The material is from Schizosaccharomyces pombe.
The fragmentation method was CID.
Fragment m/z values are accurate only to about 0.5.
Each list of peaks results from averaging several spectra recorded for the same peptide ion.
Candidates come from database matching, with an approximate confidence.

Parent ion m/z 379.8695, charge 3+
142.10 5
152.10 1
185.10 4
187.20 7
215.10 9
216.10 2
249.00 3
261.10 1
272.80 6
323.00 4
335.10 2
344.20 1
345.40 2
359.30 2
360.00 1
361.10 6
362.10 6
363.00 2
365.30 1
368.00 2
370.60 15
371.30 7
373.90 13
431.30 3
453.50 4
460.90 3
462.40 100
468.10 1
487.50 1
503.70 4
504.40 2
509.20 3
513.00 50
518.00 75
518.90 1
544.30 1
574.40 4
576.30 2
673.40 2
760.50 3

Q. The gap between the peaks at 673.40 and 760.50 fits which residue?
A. Spacing 87.10 -> serine (S), residue mass 87.03.

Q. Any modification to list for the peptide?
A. No, none to report.

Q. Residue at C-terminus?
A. K = lysine.

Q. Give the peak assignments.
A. 187.20 (a2) | 215.10 (b2) | 272.80 (y4^2+) | 345.40 (b6-H2O^2+) | 373.90 (prec-H2O^3+) | 431.30 (y3) | 462.40 (y7^2+) | 513.00 (y8^2+) | 673.40 (y5) | 760.50 (y6)

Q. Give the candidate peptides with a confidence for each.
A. LTYSELFHK
Certainty: confident, 99%